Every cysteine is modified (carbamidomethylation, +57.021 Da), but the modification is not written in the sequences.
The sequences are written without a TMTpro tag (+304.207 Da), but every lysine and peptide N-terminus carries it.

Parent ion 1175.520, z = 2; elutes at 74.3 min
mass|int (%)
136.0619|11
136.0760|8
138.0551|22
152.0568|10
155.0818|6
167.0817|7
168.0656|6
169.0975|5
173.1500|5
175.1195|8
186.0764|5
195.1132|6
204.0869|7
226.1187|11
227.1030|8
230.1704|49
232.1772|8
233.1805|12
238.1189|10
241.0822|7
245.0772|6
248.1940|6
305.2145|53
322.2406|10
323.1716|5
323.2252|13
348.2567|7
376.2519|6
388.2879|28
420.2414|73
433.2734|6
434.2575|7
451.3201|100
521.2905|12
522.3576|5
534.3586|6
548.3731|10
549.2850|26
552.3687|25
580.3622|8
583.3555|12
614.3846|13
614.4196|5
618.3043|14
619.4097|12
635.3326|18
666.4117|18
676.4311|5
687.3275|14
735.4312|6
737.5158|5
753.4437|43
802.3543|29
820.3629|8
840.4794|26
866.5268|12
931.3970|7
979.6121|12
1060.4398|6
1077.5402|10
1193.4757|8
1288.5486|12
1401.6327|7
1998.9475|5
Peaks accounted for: 451.3201 = y1; 552.3687 = y2; 666.4117 = y3; 753.4437 = y4; 866.5268 = y5; 979.6121 = y6; 420.2414 = b1; 549.2850 = b2; 534.3586 = y2-H2O; 735.4312 = y4-H2O; 618.3043 = b3-H3PO4; 521.2905 = a2; 305.2145 = cleaved tag
Leading candidate: DES[+79.9663]S[+79.9663]DEEDLLSNTK
Assignment confidence: very high
PTMs: phosphorylation on S3 and phosphorylation on S4
Intensity explained: 43%
Bonds covered: 8 of 13
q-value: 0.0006
Protein: Deoxynucleotidyltransferase terminal-interacting protein 2 (Dnttip2, Q8R2M2)

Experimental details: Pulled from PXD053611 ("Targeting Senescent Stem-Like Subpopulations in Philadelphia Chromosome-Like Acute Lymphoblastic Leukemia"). The origin of the sample is Mus musculus. Experimental condition: run type: fraction series; material: leukemia cells from xenograft; health: CRLF2-rearranged Ph-like B-cell acute lymphoblastic leukemia; treatment: ruxolitinib in vivo; extract: TiO2 phosphopeptide enrichment; mixed channels: ruxolitinib 0, 3, 7, 28, 56 days in two xenograft models; fraction: 6. Protein digestion was performed with trypsin. Mass spectrometer: Q Exactive HF. Fragmentation method: HCD.